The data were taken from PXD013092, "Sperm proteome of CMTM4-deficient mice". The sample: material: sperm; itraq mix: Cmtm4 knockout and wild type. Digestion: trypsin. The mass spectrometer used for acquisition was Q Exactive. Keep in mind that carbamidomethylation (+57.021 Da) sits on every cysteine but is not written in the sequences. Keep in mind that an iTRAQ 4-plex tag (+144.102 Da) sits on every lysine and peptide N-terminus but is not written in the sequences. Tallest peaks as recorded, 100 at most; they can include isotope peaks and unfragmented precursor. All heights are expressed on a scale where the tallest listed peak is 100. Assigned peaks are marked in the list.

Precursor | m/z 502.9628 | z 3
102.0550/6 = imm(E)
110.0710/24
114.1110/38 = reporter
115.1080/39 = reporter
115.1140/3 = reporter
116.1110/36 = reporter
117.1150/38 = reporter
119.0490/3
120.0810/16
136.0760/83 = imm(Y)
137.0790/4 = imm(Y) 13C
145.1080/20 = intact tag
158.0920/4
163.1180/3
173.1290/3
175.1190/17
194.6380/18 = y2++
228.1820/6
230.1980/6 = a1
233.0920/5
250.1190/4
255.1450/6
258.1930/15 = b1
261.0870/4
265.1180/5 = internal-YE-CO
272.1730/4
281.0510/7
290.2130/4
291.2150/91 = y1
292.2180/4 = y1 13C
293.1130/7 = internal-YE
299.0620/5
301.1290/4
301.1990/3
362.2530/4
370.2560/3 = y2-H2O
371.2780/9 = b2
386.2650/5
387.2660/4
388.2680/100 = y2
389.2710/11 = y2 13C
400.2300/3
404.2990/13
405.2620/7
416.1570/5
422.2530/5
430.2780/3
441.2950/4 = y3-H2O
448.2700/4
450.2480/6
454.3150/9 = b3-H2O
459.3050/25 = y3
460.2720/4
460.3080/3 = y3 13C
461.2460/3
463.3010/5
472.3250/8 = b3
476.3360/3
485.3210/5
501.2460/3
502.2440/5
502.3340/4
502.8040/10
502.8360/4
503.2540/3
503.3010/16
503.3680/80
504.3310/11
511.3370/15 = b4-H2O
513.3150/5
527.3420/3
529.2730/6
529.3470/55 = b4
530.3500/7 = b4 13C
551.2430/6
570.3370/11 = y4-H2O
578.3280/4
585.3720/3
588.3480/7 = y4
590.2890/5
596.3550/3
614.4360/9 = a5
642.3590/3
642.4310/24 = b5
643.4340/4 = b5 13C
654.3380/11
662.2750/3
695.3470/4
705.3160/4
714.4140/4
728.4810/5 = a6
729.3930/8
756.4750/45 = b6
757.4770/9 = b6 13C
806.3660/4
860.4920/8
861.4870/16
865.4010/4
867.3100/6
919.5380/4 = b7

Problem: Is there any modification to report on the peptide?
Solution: No.

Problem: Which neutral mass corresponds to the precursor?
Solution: Subtract 1.00728 from the m/z and multiply the result by 3: 1505.867 Da.

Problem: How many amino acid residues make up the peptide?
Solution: The peptide is 11 residues long.

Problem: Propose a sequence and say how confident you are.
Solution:
1) ILTGLNYEAPK (prob. 99%)

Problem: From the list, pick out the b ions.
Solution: b1, b2, b3, b4, b5, b6 and b7.

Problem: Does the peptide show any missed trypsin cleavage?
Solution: The peptide contains none.